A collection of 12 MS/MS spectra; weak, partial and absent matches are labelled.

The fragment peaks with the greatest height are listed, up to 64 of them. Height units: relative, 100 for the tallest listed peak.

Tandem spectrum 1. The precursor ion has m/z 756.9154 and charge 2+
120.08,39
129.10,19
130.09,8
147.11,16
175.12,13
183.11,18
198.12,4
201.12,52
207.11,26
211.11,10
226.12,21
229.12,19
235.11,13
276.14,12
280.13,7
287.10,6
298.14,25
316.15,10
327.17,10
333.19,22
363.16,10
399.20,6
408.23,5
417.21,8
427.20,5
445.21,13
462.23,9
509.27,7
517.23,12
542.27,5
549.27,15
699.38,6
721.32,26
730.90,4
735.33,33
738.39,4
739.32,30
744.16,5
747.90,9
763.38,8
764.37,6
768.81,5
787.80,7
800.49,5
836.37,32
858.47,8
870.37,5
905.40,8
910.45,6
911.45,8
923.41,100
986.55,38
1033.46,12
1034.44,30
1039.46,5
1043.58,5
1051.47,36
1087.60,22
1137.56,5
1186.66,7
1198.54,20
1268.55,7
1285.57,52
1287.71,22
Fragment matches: 129.10 (y1-H2O) | 130.09 (y1-NH3) | 147.11 (y1) | 198.12 (a2) | 226.12 (b2) | 327.17 (b3) | 408.23 (b4-H2O) | 509.27 (b5-H2O) | 699.38 (y13-H2O²⁺) | 747.90 (p-H2O²⁺) | 986.55 (y9) | 1087.60 (y10) | 1186.66 (y11) | 1287.71 (y12)
Proposed peptide: PQTVTPATTLQEVK
Assignment confidence: 90%
Chemical formula: C66H113N17O23; Bonds covered: 5 of 13; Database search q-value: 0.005

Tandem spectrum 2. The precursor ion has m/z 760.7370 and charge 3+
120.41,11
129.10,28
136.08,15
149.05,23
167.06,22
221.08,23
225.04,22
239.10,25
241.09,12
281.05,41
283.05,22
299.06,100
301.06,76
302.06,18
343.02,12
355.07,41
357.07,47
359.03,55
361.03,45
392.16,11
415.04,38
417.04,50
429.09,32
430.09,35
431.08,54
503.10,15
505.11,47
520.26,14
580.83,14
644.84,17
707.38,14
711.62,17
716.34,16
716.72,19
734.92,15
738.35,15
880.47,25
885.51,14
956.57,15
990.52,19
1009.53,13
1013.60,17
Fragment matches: 129.10 (y1-H2O) | 136.08 (imm Y) | 392.16 (b3) | 520.26 (b4) | 580.83 (y11²⁺) | 716.72 (y21³⁺) | 880.47 (y18²⁺) | 885.51 (y9) | 1013.60 (y10)
Proposed peptide: MPYKGSVNNGAFKAQGVQLAAK via the M+1 peak
Assignment confidence: 60%

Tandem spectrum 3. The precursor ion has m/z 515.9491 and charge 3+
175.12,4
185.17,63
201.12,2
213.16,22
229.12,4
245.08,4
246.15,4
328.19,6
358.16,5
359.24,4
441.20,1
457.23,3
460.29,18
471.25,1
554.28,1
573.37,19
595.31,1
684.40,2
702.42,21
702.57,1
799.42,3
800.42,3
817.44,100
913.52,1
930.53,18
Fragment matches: 175.12 (y1) | 201.12 (a2) | 229.12 (b2) | 245.08 (internal-DE) | 246.15 (y2) | 358.16 (b3) | 800.42 (y8-NH3) | 817.44 (y8) | 913.52 (y9-NH3) | 930.53 (y9)
Proposed peptide: LDEGLSLSAATLQAR via the M+1 peak
Assignment confidence: 90%
Chemical formula: C65H113N19O24; Bonds covered: 6 of 14; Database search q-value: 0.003

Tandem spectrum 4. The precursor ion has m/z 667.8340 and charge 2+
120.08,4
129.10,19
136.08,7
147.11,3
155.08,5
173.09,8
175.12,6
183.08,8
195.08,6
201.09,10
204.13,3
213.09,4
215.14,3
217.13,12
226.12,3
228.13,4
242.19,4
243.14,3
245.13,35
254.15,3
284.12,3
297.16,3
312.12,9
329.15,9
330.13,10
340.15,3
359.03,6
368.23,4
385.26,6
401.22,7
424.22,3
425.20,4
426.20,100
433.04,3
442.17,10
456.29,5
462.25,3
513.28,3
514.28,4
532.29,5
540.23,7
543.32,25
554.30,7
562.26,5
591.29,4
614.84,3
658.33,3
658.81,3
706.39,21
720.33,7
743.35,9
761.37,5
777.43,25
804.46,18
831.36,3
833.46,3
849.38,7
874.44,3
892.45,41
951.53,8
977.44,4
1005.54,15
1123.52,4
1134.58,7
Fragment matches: 136.08 (imm Y) | 173.09 (a2) | 175.12 (y1) | 183.08 (b2-H2O) | 201.09 (b2) | 312.12 (b3-H2O) | 330.13 (b3) | 368.23 (y3-NH3) | 385.26 (y3) | 425.20 (b4-H2O) | 456.29 (y4) | 540.23 (b5-H2O) | 543.32 (y5) | 706.39 (y6) | 777.43 (y7) | 874.44 (y8-H2O) | 892.45 (y8) | 1005.54 (y9) | 1134.58 (y10)
Proposed peptide: Q(deam)AELDAYSAPIR
Assignment confidence: 98%
Chemical formula: C58H91N15O21; Bonds covered: 9 of 11; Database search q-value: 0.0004

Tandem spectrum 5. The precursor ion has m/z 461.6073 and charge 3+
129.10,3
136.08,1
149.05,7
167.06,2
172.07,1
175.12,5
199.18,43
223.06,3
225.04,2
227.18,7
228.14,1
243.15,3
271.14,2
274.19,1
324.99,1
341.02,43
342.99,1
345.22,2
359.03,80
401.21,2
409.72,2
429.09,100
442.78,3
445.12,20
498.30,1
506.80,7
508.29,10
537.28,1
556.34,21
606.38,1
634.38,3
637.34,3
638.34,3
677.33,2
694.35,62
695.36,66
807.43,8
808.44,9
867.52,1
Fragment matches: 172.07 (b3) | 175.12 (y1) | 243.15 (a4) | 271.14 (b4) | 442.78 (y7²⁺) | 498.30 (y8-NH3²⁺) | 506.80 (y8²⁺) | 556.34 (y9²⁺) | 634.38 (y11²⁺) | 867.52 (y7-NH3)
Proposed peptide: GGGVVQLNLVNRR via the M+1 peak
Assignment confidence: 90%
Chemical formula: C58H104N22O17; Bonds covered: 6 of 12; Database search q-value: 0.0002

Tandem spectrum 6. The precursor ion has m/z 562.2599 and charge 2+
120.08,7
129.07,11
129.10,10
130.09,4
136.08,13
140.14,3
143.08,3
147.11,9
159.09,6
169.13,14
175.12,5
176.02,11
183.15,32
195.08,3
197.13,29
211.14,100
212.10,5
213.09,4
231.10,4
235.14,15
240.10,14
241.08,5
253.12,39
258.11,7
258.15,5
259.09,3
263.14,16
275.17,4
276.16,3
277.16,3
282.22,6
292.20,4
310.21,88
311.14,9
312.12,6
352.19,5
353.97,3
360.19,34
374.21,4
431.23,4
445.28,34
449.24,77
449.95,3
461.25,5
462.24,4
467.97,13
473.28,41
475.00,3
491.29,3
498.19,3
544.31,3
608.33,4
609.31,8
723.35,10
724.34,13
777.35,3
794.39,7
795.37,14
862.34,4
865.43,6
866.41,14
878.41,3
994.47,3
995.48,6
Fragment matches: 120.08 (imm F) | 129.10 (y1-H2O) | 130.09 (y1-NH3) | 147.11 (y1) | 159.09 (imm W) | 240.10 (b2-H2O) | 241.08 (b2-NH3) | 258.11 (b2) | 258.15 (y2-H2O) | 276.16 (y2) | 311.14 (b3-H2O) | 312.12 (b3-NH3) | 462.24 (y3) | 498.19 (b5-NH3) | 609.31 (y4) | 724.34 (y5) | 777.35 (y6-H2O) | 795.37 (y6) | 866.41 (y7) | 994.47 (y8)
Proposed peptide: EQAADFWQ(deam)K
Assignment confidence: 90%
Chemical formula: C51H70N12O17; Bonds covered: 8 of 8; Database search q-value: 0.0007

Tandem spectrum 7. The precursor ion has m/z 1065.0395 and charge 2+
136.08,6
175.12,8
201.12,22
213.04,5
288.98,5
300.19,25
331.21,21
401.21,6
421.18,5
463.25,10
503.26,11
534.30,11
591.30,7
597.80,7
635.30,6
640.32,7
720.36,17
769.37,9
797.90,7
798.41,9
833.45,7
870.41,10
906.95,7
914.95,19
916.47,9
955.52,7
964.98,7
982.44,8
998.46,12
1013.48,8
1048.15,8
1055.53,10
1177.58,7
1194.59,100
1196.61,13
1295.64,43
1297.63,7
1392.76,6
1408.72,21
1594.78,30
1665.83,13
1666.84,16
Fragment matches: 136.08 (imm Y) | 175.12 (y1) | 201.12 (b2) | 300.19 (b3) | 331.21 (y3) | 401.21 (internal-GELT) | 463.25 (b4) | 503.26 (y5) | 534.30 (b5) | 597.80 (y11²⁺) | 640.32 (y6) | 720.36 (b7) | 769.37 (y7) | 797.90 (y15²⁺) | 798.41 (y15²⁺ M+1) | 833.45 (b8) | 870.41 (y8) | 914.95 (y17²⁺) | 916.47 (b9-H2O) | 998.46 (y9) | 1055.53 (p-H2O²⁺) | 1177.58 (y11-NH3) | 1194.59 (y11) | 1295.64 (y12) | 1408.72 (y13) | 1594.78 (y15) | 1665.83 (y16) | 1666.84 (y16 M+1)
Proposed peptide: SLVYAGELTPVQTEHGDGVR via the M+1 peak
Assignment confidence: 99%
Chemical formula: C92H146N26O32; Bonds covered: 14 of 19; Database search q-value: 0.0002

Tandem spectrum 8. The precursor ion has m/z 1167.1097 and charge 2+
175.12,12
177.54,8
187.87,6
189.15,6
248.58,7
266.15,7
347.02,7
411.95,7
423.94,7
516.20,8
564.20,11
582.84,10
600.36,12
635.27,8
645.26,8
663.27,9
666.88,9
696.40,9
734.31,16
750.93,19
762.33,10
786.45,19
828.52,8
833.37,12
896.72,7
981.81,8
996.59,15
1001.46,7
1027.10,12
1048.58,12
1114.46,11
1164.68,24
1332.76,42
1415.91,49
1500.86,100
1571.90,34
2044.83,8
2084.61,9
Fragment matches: 175.12 (y1) | 266.15 (internal-PAP) | 564.20 (b5) | 582.84 (y11²⁺) | 635.27 (a6) | 645.26 (b6-H2O) | 663.27 (b6) | 666.88 (y13²⁺) | 750.93 (y15²⁺) | 762.33 (b7) | 786.45 (y16²⁺) | 833.37 (b8) | 996.59 (y9) | 1001.46 (b10) | 1164.68 (y11) | 1332.76 (y13) | 1500.86 (y15) | 1571.90 (y16)
Proposed peptide: FGQ(deam)DDVVAPAPAPAPAPVVETKR
Assignment confidence: 80%

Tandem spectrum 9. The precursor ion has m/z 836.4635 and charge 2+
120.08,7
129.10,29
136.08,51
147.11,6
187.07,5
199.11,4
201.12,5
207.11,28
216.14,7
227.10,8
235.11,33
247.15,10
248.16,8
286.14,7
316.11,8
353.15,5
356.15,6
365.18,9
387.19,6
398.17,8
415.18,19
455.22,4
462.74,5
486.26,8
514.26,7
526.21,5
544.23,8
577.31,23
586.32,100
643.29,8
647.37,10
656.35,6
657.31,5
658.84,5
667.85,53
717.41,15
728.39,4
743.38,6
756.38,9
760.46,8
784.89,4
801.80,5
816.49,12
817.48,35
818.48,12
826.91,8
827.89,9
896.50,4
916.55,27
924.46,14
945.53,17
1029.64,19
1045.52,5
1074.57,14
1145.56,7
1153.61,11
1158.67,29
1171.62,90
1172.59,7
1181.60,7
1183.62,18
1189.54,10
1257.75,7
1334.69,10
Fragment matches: 129.10 (a2) | 147.11 (y1) | 286.14 (b3) | 316.11 (internal-GEE) | 387.19 (a4) | 415.18 (b4) | 486.26 (a5) | 514.26 (b5) | 643.29 (b6) | 647.37 (y5) | 728.39 (a7) | 756.38 (b7) | 760.46 (y6) | 817.48 (y7) | 916.55 (y8) | 1029.64 (y9) | 1158.67 (y10) | 1257.75 (y11)
Proposed peptide: VGEEVEIVGIK(cam)DTVK
Assignment confidence: 60%
Next best: VGEEVEIVGIKD(cam)TVK [10%]
Same sequence; the site is what is uncertain.

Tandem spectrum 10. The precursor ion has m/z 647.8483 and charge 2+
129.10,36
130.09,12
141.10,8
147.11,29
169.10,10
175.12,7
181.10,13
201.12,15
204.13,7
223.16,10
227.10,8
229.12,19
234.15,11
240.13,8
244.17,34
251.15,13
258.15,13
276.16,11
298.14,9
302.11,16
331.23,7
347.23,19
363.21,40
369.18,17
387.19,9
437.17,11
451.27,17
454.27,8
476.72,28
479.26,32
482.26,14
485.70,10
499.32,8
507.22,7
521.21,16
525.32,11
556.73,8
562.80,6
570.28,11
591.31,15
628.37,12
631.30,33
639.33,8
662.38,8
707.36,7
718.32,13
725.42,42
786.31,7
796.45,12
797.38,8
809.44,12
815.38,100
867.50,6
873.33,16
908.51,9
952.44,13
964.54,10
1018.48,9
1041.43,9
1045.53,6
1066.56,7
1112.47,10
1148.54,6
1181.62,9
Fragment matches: 129.10 (y1-H2O) | 130.09 (y1-NH3) | 147.11 (y1) | 201.12 (y2-NH3) | 240.13 (b3-H2O) | 258.15 (b3) | 331.23 (y3) | 369.18 (b4-H2O) | 387.19 (b4) | 525.32 (y4) | 562.80 (y9²⁺) | 591.31 (y10²⁺) | 662.38 (y5) | 809.44 (y6) | 908.51 (y7) | 1181.62 (y10)
Proposed peptide: IGSEVFHH(cam)LAK
Assignment confidence: 70%

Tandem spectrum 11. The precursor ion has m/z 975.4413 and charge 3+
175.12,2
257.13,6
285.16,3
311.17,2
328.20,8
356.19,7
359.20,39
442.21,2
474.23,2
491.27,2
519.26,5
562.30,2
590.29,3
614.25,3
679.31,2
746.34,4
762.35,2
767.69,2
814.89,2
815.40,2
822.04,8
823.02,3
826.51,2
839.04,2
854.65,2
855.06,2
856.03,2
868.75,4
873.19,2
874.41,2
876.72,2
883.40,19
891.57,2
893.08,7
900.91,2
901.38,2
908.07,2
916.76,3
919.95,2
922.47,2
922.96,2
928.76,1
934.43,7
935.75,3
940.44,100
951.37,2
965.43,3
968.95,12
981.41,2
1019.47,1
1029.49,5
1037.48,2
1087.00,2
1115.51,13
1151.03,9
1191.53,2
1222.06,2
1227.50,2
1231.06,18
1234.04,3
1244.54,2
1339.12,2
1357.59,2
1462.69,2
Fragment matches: no ion series assigned
Proposed peptide: unassigned

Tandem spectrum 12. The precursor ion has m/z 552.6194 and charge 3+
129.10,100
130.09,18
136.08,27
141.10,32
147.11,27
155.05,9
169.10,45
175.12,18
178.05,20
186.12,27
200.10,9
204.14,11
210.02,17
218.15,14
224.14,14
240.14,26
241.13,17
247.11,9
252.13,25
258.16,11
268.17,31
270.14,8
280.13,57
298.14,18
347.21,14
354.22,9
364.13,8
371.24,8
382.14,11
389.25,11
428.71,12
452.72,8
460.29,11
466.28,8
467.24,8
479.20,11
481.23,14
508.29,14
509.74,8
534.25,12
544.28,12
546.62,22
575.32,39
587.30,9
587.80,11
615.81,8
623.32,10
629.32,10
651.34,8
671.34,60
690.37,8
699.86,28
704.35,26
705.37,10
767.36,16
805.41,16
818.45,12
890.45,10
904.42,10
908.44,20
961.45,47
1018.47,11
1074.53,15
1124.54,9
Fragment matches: 129.10 (y1-H2O) | 130.09 (y1-NH3) | 136.08 (imm Y) | 147.11 (y1) | 218.15 (y2) | 268.17 (internal-PAV) | 298.14 (b2-NH3) | 354.22 (internal-K(cam)PA) | 364.13 (internal-HDE-H2O) | 382.14 (internal-HDE) | 452.72 (y8²⁺) | 481.23 (y9²⁺) | 546.62 (p-H2O³⁺) | 587.30 (y11²⁺) | 587.80 (y11²⁺ M+1) | 629.32 (b12-H2O²⁺) | 671.34 (y13²⁺) | 767.36 (y7) | 904.42 (y8) | 961.45 (y9) | 1074.53 (y10)
Proposed peptide: EK(cam)PAVLGHDEAAYAK
Assignment confidence: 25%
Next best: (cam)-EKPAVLGHDEAAYAK [10%]; E(cam)KPAVLGHDEAAYAK [5%]
Same sequence; the site is what is uncertain.

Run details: The proteins underwent trypsin digestion. Acquired on LTQ Orbitrap Elite with HCD.